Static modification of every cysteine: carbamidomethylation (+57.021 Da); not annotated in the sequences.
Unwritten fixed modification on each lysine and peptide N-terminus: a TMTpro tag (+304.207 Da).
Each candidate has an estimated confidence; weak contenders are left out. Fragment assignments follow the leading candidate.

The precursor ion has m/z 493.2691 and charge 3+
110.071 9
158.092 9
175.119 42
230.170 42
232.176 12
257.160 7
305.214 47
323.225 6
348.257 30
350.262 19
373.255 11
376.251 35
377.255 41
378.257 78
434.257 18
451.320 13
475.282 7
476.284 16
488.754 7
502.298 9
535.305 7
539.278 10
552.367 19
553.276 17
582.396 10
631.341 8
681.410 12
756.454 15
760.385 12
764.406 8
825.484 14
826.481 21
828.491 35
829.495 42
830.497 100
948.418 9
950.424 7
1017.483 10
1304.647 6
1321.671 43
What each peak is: y1 175.119 | y3 373.255 | y4 502.298 | y5 631.341 | y6 760.385 | y8 1017.483 | b5++ 488.754 | b6++ 553.276 | y1-NH3 158.092 | y2-NH3 257.160 | whole tag 305.214
Interpretation: RQEEEEVVR
Conf.: high, 99%
Formula: C55[13C]7H105N17[15N]2O22 | Theoretical neutral mass: 1476.7857 Da | Share of listed intensity explained: 21% | From protein: YTH domain-containing family protein 1 (Ythdf1, P59326) | Precursor neutral mass: 1476.785 Da

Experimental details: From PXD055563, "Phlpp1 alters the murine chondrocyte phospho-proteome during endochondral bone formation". The analysed material came from Mus musculus. Sample details: material: chondrocytes; extract: total protein (unenriched); fraction: 05. Proteolysis: trypsin. Spectra from Orbitrap Fusion Lumos.